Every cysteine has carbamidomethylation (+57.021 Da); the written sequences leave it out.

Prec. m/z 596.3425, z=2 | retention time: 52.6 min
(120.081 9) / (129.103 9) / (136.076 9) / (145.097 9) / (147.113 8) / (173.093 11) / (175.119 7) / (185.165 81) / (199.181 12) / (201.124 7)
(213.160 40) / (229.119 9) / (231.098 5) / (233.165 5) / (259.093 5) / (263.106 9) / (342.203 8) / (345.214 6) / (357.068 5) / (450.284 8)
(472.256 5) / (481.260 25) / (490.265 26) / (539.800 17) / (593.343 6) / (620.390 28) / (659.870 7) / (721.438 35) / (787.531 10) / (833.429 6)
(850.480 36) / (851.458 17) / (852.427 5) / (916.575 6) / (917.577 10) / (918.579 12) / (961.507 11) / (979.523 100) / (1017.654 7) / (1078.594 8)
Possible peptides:
1. LVEETGLFRK, probability 99%
Calculated monoisotopic mass: 1190.6659 Da | Error: +3.8 ppm | Intensity explained: 75% | Bond coverage: 7 of 9
Assigned peaks:
immonium F	120.081
y_1-H2O	129.103
y_1	147.113
a_2	185.165
internal VE-CO	201.124
b_2	213.160
internal VE	229.119
internal ET	231.098
internal EE	259.093
b_3	342.203
y_3	450.284
y_8-H2O++	481.260
y_8++	490.265
y_9++	539.800
y_5	620.390
y_6	721.438
y_7	850.480
y_8-H2O	961.507
y_8	979.523
y_9	1078.594

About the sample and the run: The specimen is from Homo sapiens. Ion dissociation was performed by HCD.